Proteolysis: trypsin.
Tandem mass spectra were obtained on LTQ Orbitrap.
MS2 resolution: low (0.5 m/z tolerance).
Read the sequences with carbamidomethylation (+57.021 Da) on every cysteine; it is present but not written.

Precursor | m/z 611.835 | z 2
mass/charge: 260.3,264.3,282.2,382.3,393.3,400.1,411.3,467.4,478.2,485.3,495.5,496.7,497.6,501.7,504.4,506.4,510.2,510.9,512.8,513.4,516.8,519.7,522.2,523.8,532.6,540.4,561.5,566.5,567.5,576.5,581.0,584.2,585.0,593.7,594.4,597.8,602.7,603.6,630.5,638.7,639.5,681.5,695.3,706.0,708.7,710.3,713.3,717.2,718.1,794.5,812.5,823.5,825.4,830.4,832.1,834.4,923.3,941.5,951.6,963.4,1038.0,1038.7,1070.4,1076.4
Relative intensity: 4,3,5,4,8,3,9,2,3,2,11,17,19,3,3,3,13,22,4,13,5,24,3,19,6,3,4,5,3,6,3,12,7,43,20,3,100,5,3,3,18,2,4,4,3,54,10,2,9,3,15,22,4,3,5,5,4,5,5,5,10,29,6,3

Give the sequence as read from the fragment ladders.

The precursor m/z of 611.835 at charge 2+ translates to a neutral mass of 1221.655 Da.

We read the y series from the C-terminus, starting from water plus a proton (19.018):
y(n) 282.2: +263.2 = unidentified residues
y(n) 411.3: +129.1 = E
y(n) 510.2: +98.9 = V
y(n) 639.5: +129.3 = E
y(n) 710.3: +70.8 = A
y(n) 823.5: +113.2 = L/I
y(n) 951.6: +128.1 = K/Q
y(n) 1038.7: +87.1 = S
Spacing between the final y ion and MH+: 184.0 = perhaps A + L/I, or P + S (order unknown)

In the b series, reading runs from the N-terminus and begins at a proton (1.007):
b(n) 400.1: +399.1 = unidentified residues
b(n) 513.4: +113.3 = L/I
b(n) 584.2: +70.8 = A
b(n) 713.3: +129.1 = E
b(n) 812.5: +99.2 = V
b(n) 941.5: +129.0 = E
From: last b ion; to: whole peptide (MH+ - H2O); difference: 263.2 = unidentified residues

Together the steps give <gap 184.0>S(K/Q)LAEVE<gap 263.2>, with each open stretch written as its mass. Each L may be isoleucine.

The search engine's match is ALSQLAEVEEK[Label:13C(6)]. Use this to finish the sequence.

AL weighs 184.121, for the gap of 184.0.
EK[Label:13C(6)] weighs 263.158, for the gap of 263.2.
Its calculated mass is 1221.655 Da, and the precursor gives 1221.655.

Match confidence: 0.99
Explained peaks: 602.7 (p-H2O²⁺), 710.3 (y(6)), 1038.7 (y(9)), 519.7 (y(9)²⁺), 823.5 (y(7)), 510.9 (y(9)-H2O²⁺), 639.5 (y(5)), 812.5 (b(8)), 510.2 (y(4)), 513.4 (b(5)), 584.2 (b(6)), 495.5 (b(5)-H2O), 713.3 (b(7)), 411.3 (y(3)), 393.3 (y(3)-H2O), 951.6 (y(8)), 282.2 (y(2)), 941.5 (b(9)), 382.3 (b(4)-H2O), 695.3 (b(7)-H2O), 400.1 (b(4)), 794.5 (b(8)-H2O), 485.3 (a(5))